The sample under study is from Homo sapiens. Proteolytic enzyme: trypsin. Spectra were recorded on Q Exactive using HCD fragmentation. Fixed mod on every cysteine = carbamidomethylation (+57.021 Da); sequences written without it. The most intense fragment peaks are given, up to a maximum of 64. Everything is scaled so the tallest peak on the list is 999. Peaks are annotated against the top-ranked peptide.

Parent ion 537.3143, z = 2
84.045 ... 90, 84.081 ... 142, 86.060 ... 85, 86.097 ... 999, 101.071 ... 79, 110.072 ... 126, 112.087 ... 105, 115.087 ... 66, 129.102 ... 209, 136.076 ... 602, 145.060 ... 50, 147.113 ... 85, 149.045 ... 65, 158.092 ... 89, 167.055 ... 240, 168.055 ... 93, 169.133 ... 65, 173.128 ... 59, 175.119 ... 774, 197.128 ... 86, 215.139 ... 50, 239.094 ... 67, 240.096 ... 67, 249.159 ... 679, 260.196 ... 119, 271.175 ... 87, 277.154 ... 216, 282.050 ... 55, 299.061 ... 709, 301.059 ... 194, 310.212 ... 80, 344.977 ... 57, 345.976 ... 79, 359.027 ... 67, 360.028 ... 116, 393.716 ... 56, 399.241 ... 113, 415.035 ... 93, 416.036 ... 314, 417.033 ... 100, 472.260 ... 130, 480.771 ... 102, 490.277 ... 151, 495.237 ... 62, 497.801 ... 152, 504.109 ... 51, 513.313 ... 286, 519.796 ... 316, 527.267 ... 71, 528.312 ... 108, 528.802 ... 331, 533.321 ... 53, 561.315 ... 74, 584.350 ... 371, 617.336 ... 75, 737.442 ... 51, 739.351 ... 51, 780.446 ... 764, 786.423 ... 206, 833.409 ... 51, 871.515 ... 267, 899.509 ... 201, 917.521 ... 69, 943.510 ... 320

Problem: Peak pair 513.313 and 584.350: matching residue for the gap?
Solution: The gap amounts to 71.037; the matching residue is alanine (A) at residue mass 71.037.

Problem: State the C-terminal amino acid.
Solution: Arginine [R].

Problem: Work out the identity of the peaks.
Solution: 84.045 imm. Q-NH3 | 86.097 imm. L/I | 101.071 imm. Q | 112.087 imm. R-NH3 | 136.076 imm. Y | 158.092 y1-NH3 | 175.119 y1 | 249.159 a2 | 271.175 y2-NH3 | 277.154 b2 | 393.716 b7++ | 399.241 y7++ | 480.771 y8++ | 490.277 b4 | 513.313 y4 | 528.312 precursor-H2O++ | 528.802 precursor-NH3++ | 533.321 a5 | 561.315 b5 | 584.350 y5 | 780.446 y7-NH3 | 786.423 b7 | 871.515 a8 | 899.509 b8 | 943.510 y8-NH3

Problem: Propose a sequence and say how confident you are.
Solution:
1. LYGRAPQLR, 99%

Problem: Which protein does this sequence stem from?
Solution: Protein AMBP (AMBP, P02760), residues 150 to 158.

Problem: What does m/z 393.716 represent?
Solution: The m/z 393.716 peak is b7++, meaning the first 7 residues (LYGRAPQ), charge 2+.

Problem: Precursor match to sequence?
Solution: theoretical_mz=537.3144; error=-0.1 ppm.